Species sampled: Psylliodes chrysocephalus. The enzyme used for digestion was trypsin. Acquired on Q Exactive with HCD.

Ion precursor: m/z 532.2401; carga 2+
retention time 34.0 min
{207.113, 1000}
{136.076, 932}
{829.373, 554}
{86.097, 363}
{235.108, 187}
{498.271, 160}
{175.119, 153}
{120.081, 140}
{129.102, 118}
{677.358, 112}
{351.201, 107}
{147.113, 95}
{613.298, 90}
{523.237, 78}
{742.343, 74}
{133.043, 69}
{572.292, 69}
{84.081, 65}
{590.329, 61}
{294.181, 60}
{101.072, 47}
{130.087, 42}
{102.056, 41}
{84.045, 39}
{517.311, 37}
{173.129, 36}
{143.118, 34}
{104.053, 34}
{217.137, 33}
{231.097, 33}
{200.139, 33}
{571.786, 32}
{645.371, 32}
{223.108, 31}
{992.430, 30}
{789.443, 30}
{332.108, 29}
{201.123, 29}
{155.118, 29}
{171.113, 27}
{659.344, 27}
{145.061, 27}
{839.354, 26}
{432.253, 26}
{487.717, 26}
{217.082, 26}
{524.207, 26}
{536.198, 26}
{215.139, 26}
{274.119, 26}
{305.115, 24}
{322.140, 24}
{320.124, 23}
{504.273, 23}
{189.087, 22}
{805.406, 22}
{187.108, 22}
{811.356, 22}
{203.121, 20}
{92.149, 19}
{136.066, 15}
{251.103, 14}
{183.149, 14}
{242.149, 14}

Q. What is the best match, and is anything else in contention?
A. AYSEDFGFK - firm

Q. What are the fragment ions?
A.
84.045 E-H2O immonium
84.081 K-NH3 immonium
102.056 E immonium
120.081 F immonium
129.102 y(1)-H2O
130.087 y(1)-NH3
136.076 Y immonium
147.113 y(1)
189.087 SE-CO internal
207.113 a(2)
217.082 SE internal
223.108 YS-CO internal
235.108 b(2)
251.103 YS internal
294.181 y(2)
320.124 DFG internal
322.140 b(3)
332.108 SED internal
351.201 y(3)
487.717 y(8)-H2O++
498.271 y(4)
523.237 prec-H2O++
613.298 y(5)
742.343 y(6)
811.356 y(7)-H2O
829.373 y(7)
992.430 y(8)